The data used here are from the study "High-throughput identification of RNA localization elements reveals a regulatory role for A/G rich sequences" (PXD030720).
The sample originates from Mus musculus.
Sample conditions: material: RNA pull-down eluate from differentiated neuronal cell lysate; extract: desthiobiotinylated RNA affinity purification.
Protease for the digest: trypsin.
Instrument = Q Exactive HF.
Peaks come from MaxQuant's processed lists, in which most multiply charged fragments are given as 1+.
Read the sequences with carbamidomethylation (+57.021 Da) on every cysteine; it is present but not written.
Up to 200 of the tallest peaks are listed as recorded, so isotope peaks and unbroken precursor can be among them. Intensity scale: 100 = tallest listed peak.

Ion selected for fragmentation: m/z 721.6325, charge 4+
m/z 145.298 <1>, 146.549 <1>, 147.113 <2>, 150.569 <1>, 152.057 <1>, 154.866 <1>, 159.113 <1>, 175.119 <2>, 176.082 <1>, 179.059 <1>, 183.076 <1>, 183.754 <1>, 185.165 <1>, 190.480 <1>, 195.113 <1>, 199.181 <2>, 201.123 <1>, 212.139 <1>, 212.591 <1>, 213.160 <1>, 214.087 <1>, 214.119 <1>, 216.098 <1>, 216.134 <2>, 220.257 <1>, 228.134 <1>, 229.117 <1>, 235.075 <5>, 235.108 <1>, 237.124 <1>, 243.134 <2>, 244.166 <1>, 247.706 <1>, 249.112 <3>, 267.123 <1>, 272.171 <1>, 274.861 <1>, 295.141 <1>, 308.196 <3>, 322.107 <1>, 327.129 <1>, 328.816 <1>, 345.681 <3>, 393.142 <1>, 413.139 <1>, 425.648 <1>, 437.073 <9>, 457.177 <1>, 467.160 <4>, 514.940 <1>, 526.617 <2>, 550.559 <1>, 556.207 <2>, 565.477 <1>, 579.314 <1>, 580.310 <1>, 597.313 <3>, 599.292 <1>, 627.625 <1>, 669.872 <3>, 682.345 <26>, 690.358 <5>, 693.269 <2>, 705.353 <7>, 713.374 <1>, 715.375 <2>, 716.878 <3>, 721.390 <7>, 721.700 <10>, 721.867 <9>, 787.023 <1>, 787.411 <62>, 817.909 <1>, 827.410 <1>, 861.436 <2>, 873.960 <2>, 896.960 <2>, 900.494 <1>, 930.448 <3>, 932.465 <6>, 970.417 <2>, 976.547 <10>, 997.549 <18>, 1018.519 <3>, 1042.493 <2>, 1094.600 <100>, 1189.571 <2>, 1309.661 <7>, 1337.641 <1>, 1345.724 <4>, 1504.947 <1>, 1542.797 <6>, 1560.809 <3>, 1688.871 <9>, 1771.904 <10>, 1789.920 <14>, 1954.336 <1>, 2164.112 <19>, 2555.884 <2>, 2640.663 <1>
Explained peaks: 175.119 = y1 +R, 272.171 = y2 +P, 690.358 = y6, 345.681 = y6++, 787.411 = y7 +P, 900.494 = y8 +L, 997.549 = y9 +P, 1094.600 = y10 +P, 715.375 = y20+++, 1345.724 = b13, 716.878 = b14++ +S, 1560.809 = b15 +Q, 1688.871 = b16 +Q, 1789.920 = b17 +T, 597.313 = b17+++, 580.310 = b11-H2O++, 1542.797 = b15-H2O, 1771.904 = b17-H2O, 159.113 = a2, 195.113 = PP internal, 216.098 = SQ internal, 216.134 = SK internal, 235.108 = YA internal, 308.196 = PPL internal
Proposed peptide: VSKPSQLQAHTPASQQTPPLPPYASPR
Conf.: probable
Monoisotopic mass: 2882.5039 Da
Cleavages seen: 12 of 26
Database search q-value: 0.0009
From protein: Paired amphipathic helix protein Sin3a (Sin3a, Q60520)
Protein positions: 250-276